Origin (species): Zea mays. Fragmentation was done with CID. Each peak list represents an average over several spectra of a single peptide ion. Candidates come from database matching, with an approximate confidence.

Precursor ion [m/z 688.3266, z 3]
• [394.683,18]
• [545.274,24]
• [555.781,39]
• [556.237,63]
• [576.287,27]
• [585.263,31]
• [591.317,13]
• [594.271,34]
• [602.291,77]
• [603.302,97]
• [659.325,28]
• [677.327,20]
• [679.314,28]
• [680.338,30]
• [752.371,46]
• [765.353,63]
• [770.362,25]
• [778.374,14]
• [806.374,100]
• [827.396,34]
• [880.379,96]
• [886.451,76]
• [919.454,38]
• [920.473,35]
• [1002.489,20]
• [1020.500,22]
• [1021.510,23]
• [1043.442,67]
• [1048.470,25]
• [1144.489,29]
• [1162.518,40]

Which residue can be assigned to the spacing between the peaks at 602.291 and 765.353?
Gap: 163.062 | Match: tyrosine (Y) | Residue mass: 163.063

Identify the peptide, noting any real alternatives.
HIPPMTELTYDYGQNQR (very high, 99%)

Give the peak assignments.
545.27 -> y4 | 602.29 -> y5 | 765.35 -> y6 | 880.38 -> y7 | 1043.44 -> y8 | 1144.49 -> y9 | 576.29 -> b5 | 677.33 -> b6 | 806.37 -> b7 | 919.45 -> b8 | 1020.50 -> b9 | 585.26 -> y5-NH3 | 659.33 -> b6-H2O | 394.68 -> b7-H2O++ | 1002.49 -> b9-H2O | 778.37 -> a7 | 556.24 -> int PPMTE | 920.47 -> b8 isotope | 1021.51 -> b9 isotope

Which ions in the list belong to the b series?
b5, b6, b7, b8 and b9.

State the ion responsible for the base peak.
The ion b7 accounts for m/z 806.374: the first 7 residues (HIPPMTE), charge 1+.

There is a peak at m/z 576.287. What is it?
You are looking at b5 at m/z 576.287, which corresponds to the first 5 residues (HIPPM), charge 1+.

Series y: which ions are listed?
y4, y5, y6, y7, y8 and y9.